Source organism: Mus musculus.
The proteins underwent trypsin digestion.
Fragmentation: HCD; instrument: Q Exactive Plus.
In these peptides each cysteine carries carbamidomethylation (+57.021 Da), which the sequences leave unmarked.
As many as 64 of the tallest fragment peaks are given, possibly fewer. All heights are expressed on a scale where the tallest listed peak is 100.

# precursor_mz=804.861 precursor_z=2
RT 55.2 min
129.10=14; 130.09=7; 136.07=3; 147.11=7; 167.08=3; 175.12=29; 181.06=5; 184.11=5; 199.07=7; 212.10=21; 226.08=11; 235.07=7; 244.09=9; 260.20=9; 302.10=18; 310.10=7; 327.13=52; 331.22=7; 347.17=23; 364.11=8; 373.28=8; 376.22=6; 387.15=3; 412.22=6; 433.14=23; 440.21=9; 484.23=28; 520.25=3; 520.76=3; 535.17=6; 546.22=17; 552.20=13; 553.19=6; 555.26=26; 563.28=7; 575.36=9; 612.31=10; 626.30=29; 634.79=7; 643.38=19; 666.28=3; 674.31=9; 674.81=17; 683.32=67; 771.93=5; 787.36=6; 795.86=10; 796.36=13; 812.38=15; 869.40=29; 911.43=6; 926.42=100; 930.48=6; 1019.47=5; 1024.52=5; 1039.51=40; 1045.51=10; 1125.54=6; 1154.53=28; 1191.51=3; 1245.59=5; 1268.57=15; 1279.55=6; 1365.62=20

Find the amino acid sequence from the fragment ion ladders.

Given a precursor m/z of 804.861 and a charge of 2+, the neutral mass equals 1607.707 Da.

The y ladder begins at 19.018 (water plus a proton) and is read from the C-terminus:
y1 175.12: +156.10 = R
y3 347.17: +172.05 = a gap that fits D + G (order open)
y4 484.23: +137.06 = H
y5 555.26: +71.03 = A
y6 626.30: +71.04 = A
y7 812.38: +186.08 = W
y8 869.40: +57.02 = G
y9 926.42: +57.02 = G
y10 1039.51: +113.09 = L/I
y11 1154.53: +115.02 = D
y12 1268.57: +114.04 = N
y13 1365.62: +97.05 = P
MH+ minus the last y ion: 243.09 = a gap that fits D + Q, or E + N, or G + W (order open)

These steps get as far as [gap 243.09]PNDLGGWAAH[gap 172.05]R, leaving the gaps open. Each L may be isoleucine.

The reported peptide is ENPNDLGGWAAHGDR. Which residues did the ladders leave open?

EN accounts for the 243.09 gap (calc. 243.086).
GD accounts for the 172.05 gap (calc. 172.048).
The whole peptide comes to 1607.708 Da, against 1607.707 measured.

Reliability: very high
Peak labels: 175.12 is y1; 347.17 is y3; 484.23 is y4; 555.26 is y5; 626.30 is y6; 812.38 is y7; 869.40 is y8; 926.42 is y9; 1039.51 is y10; 520.25 is y10^2+; 1154.53 is y11; 1268.57 is y12; 634.79 is y12^2+; 1365.62 is y13; 683.32 is y13^2+; 244.09 is b2; 674.31 is y13-H2O^2+; 674.81 is y13-NH3^2+; 226.08 is b2-H2O; 552.20 is b5-H2O; 553.19 is b5-NH3; 666.28 is b6-NH3; 184.11 is internal NP-CO; 212.10 is internal NP; 327.13 is internal PND; 440.21 is internal PNDL; 520.76 is y10^2+ isotope